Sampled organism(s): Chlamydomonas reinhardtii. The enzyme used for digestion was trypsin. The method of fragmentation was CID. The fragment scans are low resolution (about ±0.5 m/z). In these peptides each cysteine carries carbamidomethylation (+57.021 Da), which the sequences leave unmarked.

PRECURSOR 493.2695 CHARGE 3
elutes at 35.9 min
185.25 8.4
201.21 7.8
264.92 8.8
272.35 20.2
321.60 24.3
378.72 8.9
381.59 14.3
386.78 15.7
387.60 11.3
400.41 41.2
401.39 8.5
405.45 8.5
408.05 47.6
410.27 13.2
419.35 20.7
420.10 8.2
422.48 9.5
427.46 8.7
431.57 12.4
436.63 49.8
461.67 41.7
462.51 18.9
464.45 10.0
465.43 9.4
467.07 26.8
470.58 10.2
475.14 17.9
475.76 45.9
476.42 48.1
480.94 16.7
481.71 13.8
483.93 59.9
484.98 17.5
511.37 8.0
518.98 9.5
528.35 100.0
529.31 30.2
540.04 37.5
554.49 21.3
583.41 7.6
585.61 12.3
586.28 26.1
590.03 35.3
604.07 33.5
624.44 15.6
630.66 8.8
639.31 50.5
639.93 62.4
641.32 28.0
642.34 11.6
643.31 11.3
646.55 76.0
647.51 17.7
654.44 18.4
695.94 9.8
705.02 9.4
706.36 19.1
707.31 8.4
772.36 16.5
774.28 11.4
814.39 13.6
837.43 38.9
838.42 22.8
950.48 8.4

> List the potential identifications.
SLPHSLAMIQQPR [99%]

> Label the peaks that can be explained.
528.35 = y4, 639.31 = y11^2+, 475.76 = b9^2+, 400.41 = y3, 837.43 = b8, 540.04 = b10^2+, 604.07 = b11^2+, 529.31 = y4 isotope, 641.32 = y5, 838.42 = b8 isotope, 419.35 = b8^2+, 272.35 = y2, 706.36 = b7, 772.36 = y6, 386.78 = y6^2+, 642.34 = y5 isotope, 464.45 = y12^3+, 695.94 = y12^2+, 422.48 = y7^2+, 264.92 = y4^2+, 401.39 = y3 isotope, 707.31 = b7 isotope, 950.48 = b9, 511.37 = y4-17, 201.21 = b2

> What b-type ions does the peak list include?
b2, b7, b8, b9, b10 and b11.

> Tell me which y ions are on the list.
y2, y3, y4, y5, y6, y7, y11 and y12.

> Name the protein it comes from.
ATP-dependent Clp protease proteolytic subunit (CHLRE_07g331500v5, A8IH07), residues 155 to 167.

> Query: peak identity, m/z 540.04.
m/z 540.04 = b10^2+; the first 10 residues (SLPHSLAMIQ), charge 2+.